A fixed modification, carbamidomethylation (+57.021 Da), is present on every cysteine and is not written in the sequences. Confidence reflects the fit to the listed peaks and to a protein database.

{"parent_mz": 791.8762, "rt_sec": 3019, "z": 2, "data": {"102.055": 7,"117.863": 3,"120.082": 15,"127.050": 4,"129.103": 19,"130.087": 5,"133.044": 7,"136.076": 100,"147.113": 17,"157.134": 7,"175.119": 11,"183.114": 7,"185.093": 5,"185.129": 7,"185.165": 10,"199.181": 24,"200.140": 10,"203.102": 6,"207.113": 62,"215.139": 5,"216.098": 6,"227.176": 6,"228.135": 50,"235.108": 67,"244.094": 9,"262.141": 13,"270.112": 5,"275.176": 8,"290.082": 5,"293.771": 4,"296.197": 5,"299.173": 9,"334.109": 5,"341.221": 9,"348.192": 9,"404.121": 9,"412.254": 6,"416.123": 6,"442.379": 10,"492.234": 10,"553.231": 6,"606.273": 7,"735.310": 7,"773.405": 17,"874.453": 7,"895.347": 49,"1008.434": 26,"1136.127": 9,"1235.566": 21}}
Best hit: YAINLICENTEDK
Posterior probability: 99%
Elemental formula: C67H107N17O25S
Mass error: +2.1 ppm
Intensity explained: 80%
Bonds covered: 9 of 12
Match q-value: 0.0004
Protein match: endopeptidase La (HMPREF9195_02006, A0AA87NL21)
Protein positions: 328-340
Annotated peaks: 102.055: imm. E, 129.103: y1-H2O, 130.087: y1-NH3, 133.044: imm. C(cam), 136.076: imm. Y, 147.113: y1, 157.134: int. AI-CO, 185.129: int. AI, 199.181: int. LI-CO, 200.140: int. IN-CO, 207.113: a2, 216.098: int. NT, 227.176: int. LI, 228.135: int. IN, 235.108: b2, 244.094: int. EN, 262.141: y2, 290.082: int. CE, 299.173: int. AIN, 341.221: int. INL, 348.192: b3, 404.121: int. CEN, 412.254: int. AINL, 492.234: y4, 606.273: y5, 735.310: y6, 895.347: y7, 1008.434: y8, 1235.566: y10

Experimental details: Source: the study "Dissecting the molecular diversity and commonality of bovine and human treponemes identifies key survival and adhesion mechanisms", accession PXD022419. Experimental condition: organism: Treponema sp. T19; material: cell pellet. The digest was prepared with trypsin. Tandem mass spectra were obtained on Q Exactive.